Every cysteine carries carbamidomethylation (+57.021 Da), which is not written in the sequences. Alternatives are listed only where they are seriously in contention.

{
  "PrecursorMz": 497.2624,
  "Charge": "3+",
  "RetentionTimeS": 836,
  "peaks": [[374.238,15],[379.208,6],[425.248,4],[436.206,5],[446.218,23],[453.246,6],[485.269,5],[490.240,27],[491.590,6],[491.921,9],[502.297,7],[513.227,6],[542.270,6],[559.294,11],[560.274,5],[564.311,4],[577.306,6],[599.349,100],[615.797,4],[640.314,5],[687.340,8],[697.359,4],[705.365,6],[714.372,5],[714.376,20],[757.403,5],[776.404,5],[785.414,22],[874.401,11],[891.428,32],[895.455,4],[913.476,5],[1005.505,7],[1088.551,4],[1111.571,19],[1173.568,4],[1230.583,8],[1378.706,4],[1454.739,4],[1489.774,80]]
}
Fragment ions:
776.404	y7
891.428	y8 +D
502.297	b5
599.349	b6 +P
714.376	b7 +D
491.590	p-17(3+)
1489.774	p
491.921	p-17(3+) iso1
Hits:
* LVAAFPDSEIVLTD, 0.50
* something else, 0.50
Neutral mass: 1488.765 Da

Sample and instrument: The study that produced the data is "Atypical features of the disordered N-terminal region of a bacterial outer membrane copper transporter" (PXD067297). Origin (species): Caulobacter vibrioides NA1000. For digestion, trypsin was used. For these measurements the instrument was timsTOF Pro.